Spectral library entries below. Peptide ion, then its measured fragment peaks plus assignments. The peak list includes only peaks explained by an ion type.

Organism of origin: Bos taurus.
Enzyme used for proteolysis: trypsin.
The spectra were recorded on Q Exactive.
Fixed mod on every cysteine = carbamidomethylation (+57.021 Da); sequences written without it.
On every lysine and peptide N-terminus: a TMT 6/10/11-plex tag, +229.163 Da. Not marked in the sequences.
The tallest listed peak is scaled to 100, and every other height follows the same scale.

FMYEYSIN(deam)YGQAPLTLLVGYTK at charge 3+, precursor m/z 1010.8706
101.071 20 imm(Q)
120.081 41 imm(F)
136.075 84 imm(Y)
141.102 12 internal AP-CO
169.097 12 internal AP
183.149 25 internal PL-CO
186.087 21 internal GQ
187.144 11 internal LT-CO
201.122 18 internal SI
211.143 18 internal PL
215.138 18 internal LT
230.170 100 cleaved tag
251.102 19 internal YS
279.098 11 internal N(deam)Y
312.190 29 y3-NH3++
349.146 10 internal YGQ
376.275 79 y1
425.272 10 internal PLTL
477.324 47 y2
508.277 13 b2
640.386 42 y3
658.409 14 y10-H2O++
697.406 98 y4
796.470 54 y5
800.382 38 b4
909.553 23 y6
963.436 32 b5
1022.651 9 y7
1032.467 25 b6-H2O
1050.473 38 b6
1123.669 10 y8
1145.545 17 b7-H2O
1163.554 32 b7
1278.583 18 b8
1333.812 17 y10
1441.637 24 b9
1498.670 12 b10
1626.737 14 b11
1697.754 30 b12
Estimated probability: 0.99

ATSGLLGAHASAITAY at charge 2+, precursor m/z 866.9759
110.071 100 imm(H)
136.076 6 imm(Y)
173.092 6 internal TA
181.109 6 internal AH-CO
187.143 5 internal IT-CO
197.128 13 internal IT-H2O
209.104 9 internal AH
212.103 5 internal ASA-H2O
215.140 13 internal IT
230.114 8 internal ASA
230.170 30 cleaved tag
273.213 4 a1
301.208 8 b1
367.173 4 internal AHAS
519.301 53 b9++
546.309 8 b4
554.819 46 b10++
589.330 39 b11-H2O++
598.336 51 b11++
624.849 48 b12-H2O++
631.397 4 a5
633.855 43 b12++
659.393 22 b5
690.397 15 b13++
731.914 20 b14-H2O++
740.919 6 b14++
767.437 5 b15-H2O++
772.480 14 b6
829.498 27 b7
872.543 7 a8
900.537 56 b8
1037.593 5 b9
Estimated probability: 0.99

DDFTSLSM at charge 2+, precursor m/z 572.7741
104.052 15 imm(M)
120.080 100 imm(F)
150.058 61 y1
230.170 73 cleaved tag
237.090 41 y2
345.198 8 b1
460.223 41 b2
607.292 20 b3
680.344 8 a4
690.331 9 b4-H2O
708.339 21 b4
767.372 13 a5
777.360 43 b5-H2O
795.371 30 b5
Estimated probability: 0.99